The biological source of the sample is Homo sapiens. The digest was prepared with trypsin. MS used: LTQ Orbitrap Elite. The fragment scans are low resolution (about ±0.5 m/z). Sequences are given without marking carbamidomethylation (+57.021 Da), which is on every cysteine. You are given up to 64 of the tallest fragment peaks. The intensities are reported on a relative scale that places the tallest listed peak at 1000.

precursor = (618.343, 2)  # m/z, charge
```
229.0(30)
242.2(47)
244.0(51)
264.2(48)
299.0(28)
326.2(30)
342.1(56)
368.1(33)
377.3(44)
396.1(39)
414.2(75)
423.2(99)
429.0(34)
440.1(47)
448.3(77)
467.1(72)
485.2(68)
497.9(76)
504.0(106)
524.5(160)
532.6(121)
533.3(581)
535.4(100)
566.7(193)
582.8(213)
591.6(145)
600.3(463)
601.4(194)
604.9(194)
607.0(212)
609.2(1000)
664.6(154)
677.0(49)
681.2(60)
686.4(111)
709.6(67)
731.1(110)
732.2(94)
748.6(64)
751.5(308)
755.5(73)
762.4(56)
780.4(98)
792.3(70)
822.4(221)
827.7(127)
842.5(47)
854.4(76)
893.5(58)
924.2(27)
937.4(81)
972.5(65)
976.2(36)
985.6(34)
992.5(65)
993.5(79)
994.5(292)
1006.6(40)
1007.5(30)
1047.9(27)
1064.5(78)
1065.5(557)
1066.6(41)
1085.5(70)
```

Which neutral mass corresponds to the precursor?
Multiplying (m/z − 1.00728) by 2 gives a neutral mass of 1234.671 Da.

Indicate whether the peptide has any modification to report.
Yes, record a SILAC label on K13.

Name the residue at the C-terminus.
Lysine (K)

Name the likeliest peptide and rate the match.
1) AVAGDASESALLK[Label:2H(4)]	99%

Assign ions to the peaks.
609.2 is prec-H2O++, 533.3 is y11++, 1065.5 is y11, 751.5 is y7, 994.5 is y10, 822.4 is y8, 582.8 is y12++, 524.5 is y11-H2O++, 664.6 is y6, 535.4 is y5, 937.4 is y9, 448.3 is y4, 497.9 is y10++, 414.2 is b5, 1085.5 is b12, 485.2 is b6, 972.5 is b11, 264.2 is y2, 242.2 is b3, 377.3 is y3, 1066.6 is y11 iso1, 396.1 is b5-H2O, 299.0 is b4

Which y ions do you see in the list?
y2, y3, y4, y5, y6, y7, y8, y9, y10, y11 and y12.

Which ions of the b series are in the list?
b3, b4, b5, b6, b11 and b12.

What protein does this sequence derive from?
Sodium/potassium-transporting ATPase subunit alpha-1 (ATP1A1, P05023), residues 446 to 458.

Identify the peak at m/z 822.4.
Peak m/z 822.4 -> y8: the last 8 residues (ASESALLK), charge 1+.